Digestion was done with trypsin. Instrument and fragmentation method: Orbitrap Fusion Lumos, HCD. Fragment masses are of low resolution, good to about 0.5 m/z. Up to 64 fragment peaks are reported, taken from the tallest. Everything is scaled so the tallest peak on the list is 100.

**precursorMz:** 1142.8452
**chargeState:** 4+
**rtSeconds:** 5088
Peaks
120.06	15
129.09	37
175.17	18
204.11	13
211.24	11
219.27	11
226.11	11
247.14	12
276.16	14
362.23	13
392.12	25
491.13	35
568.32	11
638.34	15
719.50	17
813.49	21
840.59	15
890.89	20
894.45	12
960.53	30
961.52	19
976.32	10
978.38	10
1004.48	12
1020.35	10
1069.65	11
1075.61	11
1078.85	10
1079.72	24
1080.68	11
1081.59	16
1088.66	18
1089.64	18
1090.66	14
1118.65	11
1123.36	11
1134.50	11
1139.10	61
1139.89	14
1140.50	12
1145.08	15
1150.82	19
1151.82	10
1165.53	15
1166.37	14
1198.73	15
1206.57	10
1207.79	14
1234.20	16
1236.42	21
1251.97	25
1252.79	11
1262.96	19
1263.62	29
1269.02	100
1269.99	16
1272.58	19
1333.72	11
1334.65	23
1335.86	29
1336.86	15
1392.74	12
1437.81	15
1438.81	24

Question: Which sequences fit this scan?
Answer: VFDEFKPLVEEPQNLIKQNCELFEQLGEYKFQNALLVR [firm]

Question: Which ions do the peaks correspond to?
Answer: 491.13: b4 | 960.53: y8 | 1335.86: y22²⁺ | 813.49: y7 | 1150.82: y19²⁺ | 961.52: y8 isotope | 175.17: y1 | 1088.66: y9 | 719.50: y12²⁺ | 638.34: b5 | 1437.81: y12 | 1198.73: y20-H2O²⁺ or y30³⁺ | 1165.53: y29³⁺ | 120.06: imm. F | 1207.79: y20²⁺ | 362.23: b3 | 1004.48: y25³⁺ | 247.14: b2 | 1333.72: b11 | 1075.61: b9

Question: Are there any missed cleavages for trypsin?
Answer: n = 2; after K17 and K30.

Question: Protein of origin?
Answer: Albumin (ALB, P02768), residues 397 to 434.

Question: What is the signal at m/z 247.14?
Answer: The ion b2 gives the peak at m/z 247.14; it corresponds to the first 2 residues (VF), charge 1+.